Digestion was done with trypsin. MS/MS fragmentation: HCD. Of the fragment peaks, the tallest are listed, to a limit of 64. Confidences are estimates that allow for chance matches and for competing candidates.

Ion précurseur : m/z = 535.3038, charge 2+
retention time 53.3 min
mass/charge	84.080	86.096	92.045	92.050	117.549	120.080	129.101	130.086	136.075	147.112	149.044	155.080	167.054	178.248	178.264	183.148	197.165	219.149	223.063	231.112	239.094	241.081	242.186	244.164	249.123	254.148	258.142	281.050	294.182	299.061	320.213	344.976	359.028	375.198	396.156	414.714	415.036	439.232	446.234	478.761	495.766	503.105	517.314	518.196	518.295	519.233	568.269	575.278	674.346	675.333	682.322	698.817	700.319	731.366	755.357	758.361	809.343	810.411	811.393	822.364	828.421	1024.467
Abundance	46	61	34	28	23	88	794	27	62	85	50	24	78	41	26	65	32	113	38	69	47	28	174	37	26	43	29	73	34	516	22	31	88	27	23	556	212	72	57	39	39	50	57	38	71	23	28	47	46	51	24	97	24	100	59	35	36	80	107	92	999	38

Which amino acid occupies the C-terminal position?
Lysine (K).

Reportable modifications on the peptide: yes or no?
No modification to report.

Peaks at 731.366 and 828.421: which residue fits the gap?
The gap comes to 97.055. The residue that fits is proline (P), residue mass 97.053.

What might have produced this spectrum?
LKPGVEANNK [0.99]

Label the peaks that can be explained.
84.080,immonium K-NH3
86.096,immonium L/I
129.101,y1-H2O
130.086,y1-NH3
147.112,y1
242.186,b2
254.148,internal PGV
375.198,y3
414.714,y8^2+
446.234,y4
478.761,y9^2+
568.269,internal PGVEAN
575.278,y5
674.346,y6
731.366,y7
810.411,y8-H2O
811.393,y8-NH3
828.421,y8

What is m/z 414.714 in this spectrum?
The ion at m/z 414.714 is y8^2+, corresponding to the last 8 residues (PGVEANNK), charge 2+.

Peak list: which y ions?
y1, y3, y4, y5, y6, y7, y8 and y9.

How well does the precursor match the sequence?
Expected m/z 535.3037; deviation +0.3 ppm.